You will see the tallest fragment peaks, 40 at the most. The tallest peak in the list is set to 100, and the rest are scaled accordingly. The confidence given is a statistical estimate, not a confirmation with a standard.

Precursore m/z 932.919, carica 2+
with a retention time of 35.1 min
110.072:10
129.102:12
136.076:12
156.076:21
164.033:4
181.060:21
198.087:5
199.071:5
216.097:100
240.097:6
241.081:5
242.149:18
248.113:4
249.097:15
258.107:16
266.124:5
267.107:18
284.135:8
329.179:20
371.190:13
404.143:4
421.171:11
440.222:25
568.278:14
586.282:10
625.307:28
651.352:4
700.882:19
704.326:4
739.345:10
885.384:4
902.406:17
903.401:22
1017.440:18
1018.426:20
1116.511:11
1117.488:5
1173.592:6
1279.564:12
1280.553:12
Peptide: SQIQEYVDYNGGAGVQH
Confidence in the match: 99%
PTMs: none; Monoisotopic mass: 1863.8388 Da; Intensity explained: 75%; Bonds covered: 12 of 16; Source protein: 4-hydroxyphenylpyruvate dioxygenase (HPD, P32754); Location: 250-266; Taxon: Homo sapiens
Peaks accounted for:
m/z 110.072: Imm-H
m/z 136.076: Imm-Y
m/z 156.076: y1
m/z 198.087: b2-H2O
m/z 199.071: b2-NH3
m/z 216.097: b2
m/z 240.097: QE-H2O internal
m/z 242.149: QI internal
m/z 258.107: QE internal
m/z 266.124: y2-H2O
m/z 267.107: y2-NH3
m/z 284.135: y2
m/z 329.179: b3
m/z 371.190: IQE internal
m/z 421.171: QEY internal
m/z 440.222: y4
m/z 568.278: y6
m/z 586.282: b5
m/z 625.307: y7
m/z 739.345: y8
m/z 885.384: y9-NH3
m/z 902.406: y9
m/z 1017.440: y10
m/z 1116.511: y11
m/z 1279.564: y12
m/z 1280.553: b11-NH3

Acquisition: Species: Homo sapiens. Fragmentation by HCD.